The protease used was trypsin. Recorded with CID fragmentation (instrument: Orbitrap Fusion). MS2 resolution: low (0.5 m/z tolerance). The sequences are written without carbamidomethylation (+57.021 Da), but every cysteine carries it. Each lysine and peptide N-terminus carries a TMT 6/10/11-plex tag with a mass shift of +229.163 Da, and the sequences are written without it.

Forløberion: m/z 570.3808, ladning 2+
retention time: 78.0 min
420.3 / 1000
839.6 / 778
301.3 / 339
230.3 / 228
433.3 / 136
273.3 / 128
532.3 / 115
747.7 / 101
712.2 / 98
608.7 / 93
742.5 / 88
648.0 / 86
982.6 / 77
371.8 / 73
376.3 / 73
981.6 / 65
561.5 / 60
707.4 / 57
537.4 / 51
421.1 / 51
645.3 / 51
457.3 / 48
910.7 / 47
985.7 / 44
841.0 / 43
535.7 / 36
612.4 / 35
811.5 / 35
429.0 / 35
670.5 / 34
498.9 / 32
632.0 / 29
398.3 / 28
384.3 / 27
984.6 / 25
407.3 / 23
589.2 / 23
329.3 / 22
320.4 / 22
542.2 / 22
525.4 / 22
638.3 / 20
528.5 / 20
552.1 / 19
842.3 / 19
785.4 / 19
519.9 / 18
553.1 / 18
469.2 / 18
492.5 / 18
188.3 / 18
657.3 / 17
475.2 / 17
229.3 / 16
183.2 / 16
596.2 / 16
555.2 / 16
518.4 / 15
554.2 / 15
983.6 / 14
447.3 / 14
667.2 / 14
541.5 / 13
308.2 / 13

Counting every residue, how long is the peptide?
7 amino acid residues.

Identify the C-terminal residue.
Lysine, symbol K.

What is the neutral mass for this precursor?
1138.747 Da, calculated as (m/z − 1.00728) × 2.

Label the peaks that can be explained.
420.3 (y6++) | 839.6 (y6) | 301.3 (b1) | 433.3 (y2) | 273.3 (a1) | 532.3 (y3) | 608.7 (b4) | 742.5 (y5) | 371.8 (y5++) | 376.3 (y1) | 561.5 (precursor-H2O++) | 707.4 (b5) | 645.3 (y4) | 398.3 (b2)

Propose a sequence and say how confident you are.
  APPLVGK, confident, 99%

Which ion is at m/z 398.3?
The ion b2 accounts for m/z 398.3: the first 2 residues (AP), charge 1+.

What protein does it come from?
1-alkyl-2-acetylglycerophosphocholine esterase (PAPYR_4574, A0ABQ8UPR0), residues 316 to 322.